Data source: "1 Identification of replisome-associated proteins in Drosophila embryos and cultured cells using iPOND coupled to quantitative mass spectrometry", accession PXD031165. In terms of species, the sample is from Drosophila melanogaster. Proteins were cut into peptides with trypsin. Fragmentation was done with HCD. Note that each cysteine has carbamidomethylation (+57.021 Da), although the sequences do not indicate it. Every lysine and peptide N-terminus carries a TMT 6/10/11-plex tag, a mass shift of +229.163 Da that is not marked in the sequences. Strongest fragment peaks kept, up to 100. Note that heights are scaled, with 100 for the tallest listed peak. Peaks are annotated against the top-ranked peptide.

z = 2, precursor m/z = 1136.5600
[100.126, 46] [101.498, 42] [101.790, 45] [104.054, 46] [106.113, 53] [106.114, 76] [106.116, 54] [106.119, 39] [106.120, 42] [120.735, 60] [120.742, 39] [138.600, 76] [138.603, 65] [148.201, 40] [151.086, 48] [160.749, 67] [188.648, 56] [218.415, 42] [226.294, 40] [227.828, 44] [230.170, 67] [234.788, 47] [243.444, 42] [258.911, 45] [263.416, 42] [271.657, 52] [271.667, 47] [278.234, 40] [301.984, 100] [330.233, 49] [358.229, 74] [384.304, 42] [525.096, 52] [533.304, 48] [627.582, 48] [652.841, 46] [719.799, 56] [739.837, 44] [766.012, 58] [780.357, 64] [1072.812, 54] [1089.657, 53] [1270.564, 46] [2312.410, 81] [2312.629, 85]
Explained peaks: y5 = 533.304, b1 = 358.229, b4 = 780.357, a1 = 330.233, cleaved tag = 230.170
Sequences that fit:
- QFCDLFALAAEEDTTVGR, tentative, 60%
Precursor neutral mass: 2271.105 Da